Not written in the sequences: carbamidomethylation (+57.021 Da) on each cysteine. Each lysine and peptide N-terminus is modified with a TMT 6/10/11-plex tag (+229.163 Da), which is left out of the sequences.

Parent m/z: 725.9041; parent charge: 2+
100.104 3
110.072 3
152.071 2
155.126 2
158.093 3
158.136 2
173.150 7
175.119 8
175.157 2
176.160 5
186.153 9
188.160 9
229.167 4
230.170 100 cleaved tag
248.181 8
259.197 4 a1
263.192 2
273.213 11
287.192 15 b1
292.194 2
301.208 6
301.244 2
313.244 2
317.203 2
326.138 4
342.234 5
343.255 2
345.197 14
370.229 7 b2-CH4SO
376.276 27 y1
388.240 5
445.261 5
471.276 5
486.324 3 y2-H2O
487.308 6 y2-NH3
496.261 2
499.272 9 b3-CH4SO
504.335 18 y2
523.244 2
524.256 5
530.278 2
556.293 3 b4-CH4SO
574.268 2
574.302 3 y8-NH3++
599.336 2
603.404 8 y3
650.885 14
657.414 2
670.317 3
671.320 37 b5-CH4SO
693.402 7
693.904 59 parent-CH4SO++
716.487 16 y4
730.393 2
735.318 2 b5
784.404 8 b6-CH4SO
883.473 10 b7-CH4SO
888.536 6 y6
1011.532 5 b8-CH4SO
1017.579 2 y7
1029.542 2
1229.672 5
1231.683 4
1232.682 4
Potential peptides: {"GM[+15.9949]EGDLVQK": "99%"}
Formula: C56[13C]8H109N13[15N]2O20S
Precursor error: +2.3 ppm
Explained intensity: 65%
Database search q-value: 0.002
Protein: Oxygen-evolving enhancer protein 1 of photosystem II (PSBO_2, R1D369)
Species: Emiliania huxleyi
Observed mass: 1449.794 Da
Peptide ends: one end was not made by the enzyme
Order not shown by the fragments: G4-D5

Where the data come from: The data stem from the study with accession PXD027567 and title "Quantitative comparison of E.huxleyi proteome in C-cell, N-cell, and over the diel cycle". The sample was sourced from Emiliania huxleyi. The protein sample was treated with trypsin for digestion. The mass spectrometer used was Q Exactive HF, with HCD as the fragmentation method.